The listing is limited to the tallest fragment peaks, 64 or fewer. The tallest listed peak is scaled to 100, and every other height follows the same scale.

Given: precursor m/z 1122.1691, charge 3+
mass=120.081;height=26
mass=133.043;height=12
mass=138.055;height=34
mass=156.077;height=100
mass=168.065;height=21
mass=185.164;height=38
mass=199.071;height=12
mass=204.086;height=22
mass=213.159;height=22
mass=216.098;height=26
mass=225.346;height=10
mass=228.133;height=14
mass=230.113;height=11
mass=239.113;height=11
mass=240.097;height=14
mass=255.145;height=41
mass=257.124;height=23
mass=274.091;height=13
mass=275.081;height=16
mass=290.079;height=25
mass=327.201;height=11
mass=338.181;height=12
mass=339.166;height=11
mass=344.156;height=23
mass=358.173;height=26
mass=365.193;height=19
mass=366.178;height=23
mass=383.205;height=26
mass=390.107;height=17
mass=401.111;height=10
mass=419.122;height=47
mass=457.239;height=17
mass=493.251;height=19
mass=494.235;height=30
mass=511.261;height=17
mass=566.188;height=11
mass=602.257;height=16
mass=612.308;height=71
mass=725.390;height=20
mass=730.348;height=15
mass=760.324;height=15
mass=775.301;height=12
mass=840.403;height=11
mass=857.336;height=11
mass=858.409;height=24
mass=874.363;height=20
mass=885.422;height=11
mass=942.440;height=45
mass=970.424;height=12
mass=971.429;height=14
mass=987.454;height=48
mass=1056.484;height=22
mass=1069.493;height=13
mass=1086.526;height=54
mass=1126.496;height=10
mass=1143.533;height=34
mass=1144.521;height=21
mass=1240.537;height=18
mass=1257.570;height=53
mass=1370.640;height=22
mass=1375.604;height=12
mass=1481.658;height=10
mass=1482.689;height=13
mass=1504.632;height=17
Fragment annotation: 156.077 (y_1), 612.308 (y_5), 1086.526 (b_9), 1257.570 (y_11), 987.454 (b_8), 419.122 (internal C(+57.02)EE), 942.440 (y_8), 255.145 (y_2), 185.164 (a_2), 1143.533 (y_10), 494.235 (b_8^2+), 120.081 (immonium F), 383.205 (y_3), 216.098 (internal SQ), 358.173 (internal TQQ), 290.079 (internal C(+57.02)E), 858.409 (b_7), 257.124 (internal QQ), 366.178 (y_3-NH3), 344.156 (internal SQQ), 1056.484 (y_9), 1370.640 (y_12), 213.159 (b_2), 725.390 (y_6), 493.251 (y_4-H2O), 365.193 (y_3-H2O), 1240.537 (b_21^2+), 1504.632 (b_12), 457.239 (internal SQQL), 390.107 (internal NC(+57.02)D), 511.261 (y_4), 602.257 (b_5), 275.081 (internal NC(+57.02)), 730.348 (b_6), 971.429 (b_8-NH3 iso1), 228.133 (internal LN), 1069.493 (b_9-NH3), 1375.604 (b_11), 970.424 (b_8-NH3), 133.043 (immonium C(cam)), 230.113 (internal TQ), 327.201 (b_3), 566.188 (internal C(+57.02)EEF), 885.422 (y_7), 840.403 (b_7-H2O), 1481.658 (y_13-NH3), 1126.496 (y_10-NH3), 401.111 (internal C(+57.02)EE-H2O)
Proposed sequence: VLNC(+57.02)DKQEVC(+57.02)EEFSQQLNSNGC(+57.02)ITQQVH - near certain
Formula: C137H218N42O51S3
Precursor mass error: -1.9 ppm
Matched intensity: 83%
Bond coverage: 21 of 27
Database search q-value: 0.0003
From protein: Pregnancy zone protein (PZP, P20742)
Taxon: Homo sapiens
Measured neutral mass: 3363.485 Da
Peptide ends: one end was not made by the enzyme

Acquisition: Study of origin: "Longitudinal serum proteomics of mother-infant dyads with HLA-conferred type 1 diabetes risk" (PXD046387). Organism: Homo sapiens. Sample conditions: material: serum; clinical group: HLA-conferred type 1 diabetes risk; time: time of delivery. Proteolytic enzyme: trypsin. Run on Q Exactive HF, fragmented with HCD.